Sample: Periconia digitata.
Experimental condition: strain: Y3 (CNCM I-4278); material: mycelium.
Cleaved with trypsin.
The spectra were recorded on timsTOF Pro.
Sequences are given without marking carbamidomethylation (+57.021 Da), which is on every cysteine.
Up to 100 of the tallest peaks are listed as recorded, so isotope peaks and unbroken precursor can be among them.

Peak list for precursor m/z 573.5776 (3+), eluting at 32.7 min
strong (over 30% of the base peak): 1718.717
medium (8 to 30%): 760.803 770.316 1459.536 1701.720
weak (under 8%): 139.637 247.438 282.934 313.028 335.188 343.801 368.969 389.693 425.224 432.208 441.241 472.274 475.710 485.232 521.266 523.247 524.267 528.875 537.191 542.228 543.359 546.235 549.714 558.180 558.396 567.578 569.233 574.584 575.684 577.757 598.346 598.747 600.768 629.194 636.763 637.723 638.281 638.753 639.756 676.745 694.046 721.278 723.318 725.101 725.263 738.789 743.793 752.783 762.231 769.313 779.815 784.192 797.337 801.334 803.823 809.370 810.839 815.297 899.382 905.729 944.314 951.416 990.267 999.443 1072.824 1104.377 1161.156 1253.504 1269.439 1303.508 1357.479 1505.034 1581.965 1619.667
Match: VVNQLLTEMDGMTSK with an iron(III) ion in place of three protons (+52.911 Da) (unlocalised)
Confidence: 40%
Measured neutral mass: 1717.711 Da
Explained peaks: y3 335.19, y5 523.25, y6 638.28, y7 769.31, y13++ 760.80, y14 1619.67, b4 441.24, b11 1253.50, y14-H2O++ 801.33, p-H2O+++ 567.58, p 1718.72